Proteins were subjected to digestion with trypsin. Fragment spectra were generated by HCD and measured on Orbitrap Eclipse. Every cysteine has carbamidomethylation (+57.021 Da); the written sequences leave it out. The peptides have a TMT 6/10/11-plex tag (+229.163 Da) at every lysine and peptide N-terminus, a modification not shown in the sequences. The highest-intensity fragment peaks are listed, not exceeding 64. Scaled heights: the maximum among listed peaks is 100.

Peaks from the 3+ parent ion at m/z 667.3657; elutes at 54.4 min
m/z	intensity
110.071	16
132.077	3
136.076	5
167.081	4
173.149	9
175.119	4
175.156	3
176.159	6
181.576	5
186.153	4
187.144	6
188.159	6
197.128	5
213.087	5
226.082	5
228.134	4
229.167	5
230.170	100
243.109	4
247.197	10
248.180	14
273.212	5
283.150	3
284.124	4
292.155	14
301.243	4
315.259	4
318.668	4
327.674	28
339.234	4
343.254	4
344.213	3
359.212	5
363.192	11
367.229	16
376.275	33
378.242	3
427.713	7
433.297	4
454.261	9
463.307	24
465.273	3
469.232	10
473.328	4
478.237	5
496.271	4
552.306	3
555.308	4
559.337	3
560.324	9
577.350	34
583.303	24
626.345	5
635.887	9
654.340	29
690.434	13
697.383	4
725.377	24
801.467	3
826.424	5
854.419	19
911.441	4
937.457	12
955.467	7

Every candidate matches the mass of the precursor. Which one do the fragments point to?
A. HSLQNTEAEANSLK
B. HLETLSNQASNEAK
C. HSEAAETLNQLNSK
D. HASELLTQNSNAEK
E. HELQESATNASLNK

C
Count the b and y ions that match: 4 for A, 2 for B, 16 for C, 5 for D and 4 for E.

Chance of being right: 0.99
Interpreted peaks:
H immonium	110.071
internal-LN	228.134
whole tag	230.170
internal-NQ	243.109
b(3)-H2O++	283.150
b(3)++	292.155
b(4)-H2O++	318.668
b(4)++	327.674
a(1)	339.234
b(5)++	363.192
b(1)	367.229
y(1)	376.275
b(6)++	427.713
b(2)	454.261
y(2)	463.307
b(7)-H2O++	469.232
b(7)++	478.237
a(3)	555.308
y(3)-H2O	559.337
y(3)-NH3	560.324
y(3)	577.350
b(3)	583.303
a(4)	626.345
b(4)	654.340
y(4)	690.434
a(5)	697.383
b(5)	725.377
y(5)-NH3	801.467
a(6)	826.424
b(6)	854.419
b(7)-H2O	937.457
b(7)	955.467